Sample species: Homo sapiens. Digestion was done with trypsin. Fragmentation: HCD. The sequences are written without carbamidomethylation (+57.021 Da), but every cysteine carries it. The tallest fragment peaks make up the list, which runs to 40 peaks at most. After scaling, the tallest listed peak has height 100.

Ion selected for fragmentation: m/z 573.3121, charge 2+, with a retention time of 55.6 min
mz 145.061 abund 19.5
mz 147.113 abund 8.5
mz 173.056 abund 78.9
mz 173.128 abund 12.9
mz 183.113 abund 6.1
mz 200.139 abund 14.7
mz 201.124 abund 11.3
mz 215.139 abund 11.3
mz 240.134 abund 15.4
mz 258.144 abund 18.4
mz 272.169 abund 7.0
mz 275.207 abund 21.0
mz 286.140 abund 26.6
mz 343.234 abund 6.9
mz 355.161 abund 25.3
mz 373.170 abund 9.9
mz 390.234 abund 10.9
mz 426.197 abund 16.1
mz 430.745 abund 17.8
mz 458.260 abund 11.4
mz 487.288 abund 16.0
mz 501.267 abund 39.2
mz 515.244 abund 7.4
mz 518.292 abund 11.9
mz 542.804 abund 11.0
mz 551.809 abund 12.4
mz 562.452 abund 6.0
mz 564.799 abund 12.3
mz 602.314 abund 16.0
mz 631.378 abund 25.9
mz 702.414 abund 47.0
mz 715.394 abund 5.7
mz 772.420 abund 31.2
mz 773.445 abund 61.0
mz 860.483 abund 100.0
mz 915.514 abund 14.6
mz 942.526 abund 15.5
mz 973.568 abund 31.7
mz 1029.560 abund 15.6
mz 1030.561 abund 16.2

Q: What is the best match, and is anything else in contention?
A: [Carbamyl]-ELSAALQDKK (confidence 99%)

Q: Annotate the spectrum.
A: {"y1": 147.113, "y2": 275.207, "y3": 390.234, "y4": 518.292, "y5": 631.378, "y6": 702.414, "y7": 773.445, "y8": 860.483, "y8^2": 430.745, "y9": 973.568, "y9^2": 487.288, "b1": 173.056, "b2": 286.140, "b3": 373.170, "b5": 515.244, "y4-NH3": 501.267, "b3-H2O": 355.161, "b4-H2O": 426.197, "a1": 145.061, "a2": 258.144, "precursor-NH3^2": 564.799, "internal LS-CO": 173.128, "internal LS-H2O": 183.113, "internal LS": 201.124}

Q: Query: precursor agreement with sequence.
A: The expected m/z is 573.3117, making the error +0.7 ppm.